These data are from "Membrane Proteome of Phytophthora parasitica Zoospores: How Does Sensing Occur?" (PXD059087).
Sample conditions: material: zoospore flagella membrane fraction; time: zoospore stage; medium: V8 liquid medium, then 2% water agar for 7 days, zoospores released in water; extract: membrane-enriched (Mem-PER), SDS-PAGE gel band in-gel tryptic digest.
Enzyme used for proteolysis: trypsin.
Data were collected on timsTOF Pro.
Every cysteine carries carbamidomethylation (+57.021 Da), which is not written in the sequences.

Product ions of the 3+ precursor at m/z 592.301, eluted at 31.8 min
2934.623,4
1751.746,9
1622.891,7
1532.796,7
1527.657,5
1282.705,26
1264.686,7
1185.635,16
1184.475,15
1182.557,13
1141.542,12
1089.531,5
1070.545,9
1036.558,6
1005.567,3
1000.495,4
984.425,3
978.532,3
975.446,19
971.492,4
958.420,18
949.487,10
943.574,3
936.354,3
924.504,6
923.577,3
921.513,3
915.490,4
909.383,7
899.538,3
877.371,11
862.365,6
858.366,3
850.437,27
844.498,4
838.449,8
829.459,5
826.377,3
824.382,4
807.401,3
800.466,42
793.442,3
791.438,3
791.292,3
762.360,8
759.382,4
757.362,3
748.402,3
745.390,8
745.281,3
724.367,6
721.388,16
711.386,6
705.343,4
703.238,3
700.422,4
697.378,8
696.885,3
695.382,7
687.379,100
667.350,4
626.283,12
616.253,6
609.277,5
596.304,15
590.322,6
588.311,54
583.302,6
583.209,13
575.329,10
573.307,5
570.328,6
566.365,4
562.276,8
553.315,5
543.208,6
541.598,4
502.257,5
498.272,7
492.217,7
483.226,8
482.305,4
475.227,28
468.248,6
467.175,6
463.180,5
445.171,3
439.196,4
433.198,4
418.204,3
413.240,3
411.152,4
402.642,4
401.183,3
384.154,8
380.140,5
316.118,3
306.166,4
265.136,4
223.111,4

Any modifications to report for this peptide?
No, none.

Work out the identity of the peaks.
418.20 -> y3, 475.23 -> y4, 588.31 -> y5, 687.38 -> y6, 800.47 -> y7, 899.54 -> y8, 1185.64 -> y11, 380.14 -> b3, 975.45 -> b9, 401.18 -> y3-NH3, 858.37 -> b8-H2O, 958.42 -> b9-NH3, 223.11 -> a2, 384.15 -> PDGN internal, 596.30 -> PDGNVI internal

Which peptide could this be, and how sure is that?
SYELPDGNVIVIGNER
Probability: 90%

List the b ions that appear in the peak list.
b3 and b9.

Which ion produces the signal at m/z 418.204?
m/z 418.204, ion y3, the last 3 residues (NER), charge 1+.

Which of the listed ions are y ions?
y3, y4, y5, y6, y7, y8 and y11.

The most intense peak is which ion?
The annotation at m/z 687.379 is y6, which stands for the last 6 residues (VIGNER), charge 1+.